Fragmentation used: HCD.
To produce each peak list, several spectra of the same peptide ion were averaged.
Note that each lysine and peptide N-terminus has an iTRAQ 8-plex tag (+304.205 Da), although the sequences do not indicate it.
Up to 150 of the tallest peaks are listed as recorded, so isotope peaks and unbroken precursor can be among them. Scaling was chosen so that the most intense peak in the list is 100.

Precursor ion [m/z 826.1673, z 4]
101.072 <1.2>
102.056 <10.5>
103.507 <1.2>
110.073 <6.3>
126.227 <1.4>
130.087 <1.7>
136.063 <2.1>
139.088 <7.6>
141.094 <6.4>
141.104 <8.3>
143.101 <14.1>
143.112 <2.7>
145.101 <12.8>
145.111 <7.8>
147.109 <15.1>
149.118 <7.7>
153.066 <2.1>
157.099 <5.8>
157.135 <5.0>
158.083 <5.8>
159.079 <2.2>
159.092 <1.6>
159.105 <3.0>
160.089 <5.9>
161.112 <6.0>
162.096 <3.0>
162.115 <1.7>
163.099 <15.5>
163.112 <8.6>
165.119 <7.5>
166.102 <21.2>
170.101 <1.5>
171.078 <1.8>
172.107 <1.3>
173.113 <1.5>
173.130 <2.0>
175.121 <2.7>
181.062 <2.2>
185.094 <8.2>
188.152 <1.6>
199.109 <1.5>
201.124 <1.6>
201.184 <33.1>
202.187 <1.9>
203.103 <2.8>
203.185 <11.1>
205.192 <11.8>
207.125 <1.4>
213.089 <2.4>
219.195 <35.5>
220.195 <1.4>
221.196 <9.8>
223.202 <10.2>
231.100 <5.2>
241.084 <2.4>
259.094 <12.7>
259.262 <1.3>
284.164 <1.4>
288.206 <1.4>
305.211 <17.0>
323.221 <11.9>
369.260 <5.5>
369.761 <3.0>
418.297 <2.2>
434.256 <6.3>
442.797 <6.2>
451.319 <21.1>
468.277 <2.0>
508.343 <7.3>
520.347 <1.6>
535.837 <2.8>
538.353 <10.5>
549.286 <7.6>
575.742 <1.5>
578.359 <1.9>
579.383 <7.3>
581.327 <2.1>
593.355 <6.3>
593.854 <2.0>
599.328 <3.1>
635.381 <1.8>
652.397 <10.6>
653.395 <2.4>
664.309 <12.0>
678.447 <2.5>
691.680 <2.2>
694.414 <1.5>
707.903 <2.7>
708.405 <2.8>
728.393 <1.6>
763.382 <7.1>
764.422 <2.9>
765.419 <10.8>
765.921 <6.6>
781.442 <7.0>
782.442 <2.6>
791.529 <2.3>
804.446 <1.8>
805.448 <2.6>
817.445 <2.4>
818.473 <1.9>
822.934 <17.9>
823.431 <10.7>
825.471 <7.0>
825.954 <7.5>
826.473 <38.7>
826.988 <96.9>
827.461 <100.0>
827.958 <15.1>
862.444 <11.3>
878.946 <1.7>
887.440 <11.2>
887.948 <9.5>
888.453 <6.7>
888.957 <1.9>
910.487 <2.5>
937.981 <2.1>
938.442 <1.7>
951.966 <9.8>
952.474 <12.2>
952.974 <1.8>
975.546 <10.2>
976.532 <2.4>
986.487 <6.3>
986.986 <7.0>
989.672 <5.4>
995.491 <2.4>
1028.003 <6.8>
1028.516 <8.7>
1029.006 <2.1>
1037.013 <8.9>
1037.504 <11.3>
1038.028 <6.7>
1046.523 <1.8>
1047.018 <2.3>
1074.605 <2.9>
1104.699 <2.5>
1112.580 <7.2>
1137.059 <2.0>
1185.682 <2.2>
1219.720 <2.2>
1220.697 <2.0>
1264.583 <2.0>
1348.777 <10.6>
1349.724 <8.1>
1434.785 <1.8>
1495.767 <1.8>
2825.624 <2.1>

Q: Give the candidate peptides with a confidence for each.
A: KFWDTQDDEESTVTTEENSK - confident, 99%

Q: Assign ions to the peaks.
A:
| m/z | ion |
|---|---|
| 451.319 | y1 |
| 538.353 | y2 |
| 652.397 | y3 |
| 781.442 | y4 |
| 910.487 | y5 |
| 1112.580 | y7 |
| 369.260 | b1++ |
| 442.797 | b2++ |
| 535.837 | b3++ |
| 1185.682 | b4 |
| 593.355 | b4++ |
| 707.903 | b6++ |
| 765.419 | b7++ |
| 822.934 | b8++ |
| 887.440 | b9++ |
| 951.966 | b10++ |
| 995.491 | b11++ |
| 520.347 | y2-H2O |
| 635.381 | y3-NH3 |
| 764.422 | y4-NH3 |
| 878.946 | b9-NH3++ |
| 986.487 | b11-H2O++ |
| 1037.013 | b12-H2O++ |
| 1137.059 | b14-H2O++ |
| 101.072 | immonium Q |
| 102.056 | immonium E |
| 159.092 | immonium W |
| 305.211 | tag ion |
| 369.761 | b1++ iso1 |
| 593.854 | b4++ iso1 |
| 653.395 | y3 iso1 |
| 708.405 | b6++ iso1 |
| 765.921 | b7++ iso1 |
| 782.442 | y4 iso1 |
| 823.431 | b8++ iso1 |
| 887.948 | b9++ iso1 |
| 888.453 | b9++ iso2 |
| 888.957 | b9++ iso3 |
| 952.474 | b10++ iso1 |
| 952.974 | b10++ iso2 |
| 986.986 | b11-H2O++ iso1 |
| 1037.504 | b12-H2O++ iso1 |

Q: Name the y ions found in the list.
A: y1, y2, y3, y4, y5 and y7.

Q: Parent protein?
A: Aerobic respiration control sensor protein ArcB (arcB, P0AEC3), residues 641 to 660.

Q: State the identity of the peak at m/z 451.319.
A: mz=451.319; ion=y1; description=the last residue (K), charge 1+